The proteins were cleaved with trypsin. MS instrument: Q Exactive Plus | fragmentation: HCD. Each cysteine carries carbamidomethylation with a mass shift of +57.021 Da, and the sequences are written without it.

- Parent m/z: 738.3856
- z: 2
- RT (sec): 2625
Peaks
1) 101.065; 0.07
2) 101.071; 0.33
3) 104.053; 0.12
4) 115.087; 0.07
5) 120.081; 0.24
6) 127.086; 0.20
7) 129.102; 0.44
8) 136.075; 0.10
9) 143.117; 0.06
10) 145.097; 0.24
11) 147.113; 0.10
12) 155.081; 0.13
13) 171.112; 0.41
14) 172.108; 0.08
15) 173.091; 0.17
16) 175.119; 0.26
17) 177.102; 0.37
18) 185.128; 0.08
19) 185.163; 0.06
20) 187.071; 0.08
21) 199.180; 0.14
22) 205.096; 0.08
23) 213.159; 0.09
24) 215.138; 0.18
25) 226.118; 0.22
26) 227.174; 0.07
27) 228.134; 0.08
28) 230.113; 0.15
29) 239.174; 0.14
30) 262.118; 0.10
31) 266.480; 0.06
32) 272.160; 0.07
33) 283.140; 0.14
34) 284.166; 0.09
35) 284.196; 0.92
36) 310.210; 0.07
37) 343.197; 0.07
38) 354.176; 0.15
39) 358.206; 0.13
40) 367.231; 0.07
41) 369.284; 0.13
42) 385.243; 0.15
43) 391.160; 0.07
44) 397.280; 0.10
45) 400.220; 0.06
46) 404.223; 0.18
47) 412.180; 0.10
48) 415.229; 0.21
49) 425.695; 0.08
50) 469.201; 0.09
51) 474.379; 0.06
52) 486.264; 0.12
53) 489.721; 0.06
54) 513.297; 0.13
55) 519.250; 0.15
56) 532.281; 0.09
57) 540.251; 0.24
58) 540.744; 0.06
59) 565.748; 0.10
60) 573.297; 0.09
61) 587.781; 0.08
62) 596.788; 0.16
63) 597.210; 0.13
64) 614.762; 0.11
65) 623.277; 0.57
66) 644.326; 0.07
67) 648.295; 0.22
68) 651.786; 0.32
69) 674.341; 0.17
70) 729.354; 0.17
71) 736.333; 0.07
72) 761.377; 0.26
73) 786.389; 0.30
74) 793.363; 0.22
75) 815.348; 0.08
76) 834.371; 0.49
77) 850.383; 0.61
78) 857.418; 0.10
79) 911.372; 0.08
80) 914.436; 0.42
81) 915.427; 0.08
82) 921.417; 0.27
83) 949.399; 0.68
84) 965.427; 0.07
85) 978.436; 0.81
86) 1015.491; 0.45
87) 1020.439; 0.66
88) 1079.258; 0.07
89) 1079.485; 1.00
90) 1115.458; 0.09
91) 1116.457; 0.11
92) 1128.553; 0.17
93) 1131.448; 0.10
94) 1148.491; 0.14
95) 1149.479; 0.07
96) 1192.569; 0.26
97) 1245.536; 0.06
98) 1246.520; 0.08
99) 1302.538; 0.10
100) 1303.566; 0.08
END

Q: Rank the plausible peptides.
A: {"VAIITGAGGGM[+15.9949]GSAAAR": "confident, 99%"}

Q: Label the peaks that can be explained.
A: y1 = 175.119, y6 = 532.281, y8 = 736.333, y9 = 793.363, y10 = 850.383, y10^2 = 425.695, y11 = 921.417, y12 = 978.436, y12^2 = 489.721, y13 = 1079.485, y13^2 = 540.251, y14 = 1192.569, y14^2 = 596.788, b2 = 171.112, b3 = 284.196, b4 = 397.280, y11-CH4SO = 857.418, y12-CH4SO = 914.436, y13-CH4SO = 1015.491, y14-H2O^2 = 587.781, y15-H2O^2 = 644.326, a2 = 143.117, a4 = 369.284, int. TGA = 230.113, int. ITG = 272.160, int. ITGA = 343.197, int. IITG = 385.243, immonium M = 104.053

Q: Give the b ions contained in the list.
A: b2, b3 and b4.

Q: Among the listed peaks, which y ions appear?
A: y1, y6, y8, y9, y10, y11, y12, y13 and y14.

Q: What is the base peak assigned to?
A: m/z 1079.485 is assigned as y13, that is, the last 13 residues (TGAGGGMGSAAAR), charge 1+.

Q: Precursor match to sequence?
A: Theoretical m/z 738.3854; mass error +0.3 ppm.